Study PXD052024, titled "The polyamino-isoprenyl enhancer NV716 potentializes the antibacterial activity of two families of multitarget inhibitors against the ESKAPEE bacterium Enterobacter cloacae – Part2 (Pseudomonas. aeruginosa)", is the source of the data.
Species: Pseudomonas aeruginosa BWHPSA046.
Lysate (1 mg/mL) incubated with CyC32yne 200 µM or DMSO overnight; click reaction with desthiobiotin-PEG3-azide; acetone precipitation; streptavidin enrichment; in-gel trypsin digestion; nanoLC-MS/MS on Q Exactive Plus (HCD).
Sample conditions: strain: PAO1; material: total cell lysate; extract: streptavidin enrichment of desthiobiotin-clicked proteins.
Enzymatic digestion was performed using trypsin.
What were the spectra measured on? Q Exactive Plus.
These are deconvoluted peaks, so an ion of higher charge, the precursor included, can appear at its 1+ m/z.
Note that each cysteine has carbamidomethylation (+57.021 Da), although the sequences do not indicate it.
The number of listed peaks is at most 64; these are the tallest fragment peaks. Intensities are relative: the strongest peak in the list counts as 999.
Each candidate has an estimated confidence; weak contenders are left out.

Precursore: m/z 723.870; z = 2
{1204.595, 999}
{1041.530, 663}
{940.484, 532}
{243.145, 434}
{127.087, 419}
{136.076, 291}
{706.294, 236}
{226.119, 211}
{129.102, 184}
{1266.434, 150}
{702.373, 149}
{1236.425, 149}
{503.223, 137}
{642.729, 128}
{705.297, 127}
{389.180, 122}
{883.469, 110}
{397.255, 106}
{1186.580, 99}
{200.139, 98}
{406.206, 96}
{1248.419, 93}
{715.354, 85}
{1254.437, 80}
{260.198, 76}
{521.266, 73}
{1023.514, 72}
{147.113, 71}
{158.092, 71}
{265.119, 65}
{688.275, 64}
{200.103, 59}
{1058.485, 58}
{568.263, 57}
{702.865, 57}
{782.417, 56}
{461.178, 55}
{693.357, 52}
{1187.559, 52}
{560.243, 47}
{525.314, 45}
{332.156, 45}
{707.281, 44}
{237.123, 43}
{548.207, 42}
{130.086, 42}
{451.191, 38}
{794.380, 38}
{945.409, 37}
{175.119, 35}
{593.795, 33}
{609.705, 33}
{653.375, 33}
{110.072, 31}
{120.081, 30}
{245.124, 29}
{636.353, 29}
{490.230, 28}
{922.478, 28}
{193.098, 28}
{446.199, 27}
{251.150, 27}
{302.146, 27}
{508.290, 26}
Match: AK[+43.0058]YTGTEQQHLK
Confidence: fair, 80%
Competing matches: [+43.0058]-AKYTGTEQQHLK - speculative, 5%
Organism: Pseudomonas aeruginosa
Peak labels (first sequence): 147.113 (y1); 260.198 (y2); 397.255 (y3); 525.314 (y4); 653.375 (y5); 782.417 (y6); 883.469 (y7); 940.484 (y8); 1041.530 (y9); 521.266 (y9++); 1204.595 (y10); 243.145 (b2); 406.206 (b3); 794.380 (b7); 1187.559 (b10); 129.102 (y1-H2O); 130.086 (y1-NH3); 508.290 (y4-NH3); 636.353 (y5-NH3); 922.478 (y8-H2O); 1023.514 (y9-H2O); 1186.580 (y10-H2O); 593.795 (y10-H2O++); 226.119 (b2-NH3); 389.180 (b3-NH3); 490.230 (b4-NH3); 715.354 (prec-NH3++); 237.123 (int YT-CO); 251.150 (int HL); 265.119 (int YT); 110.072 (immonium H); 136.076 (immonium Y)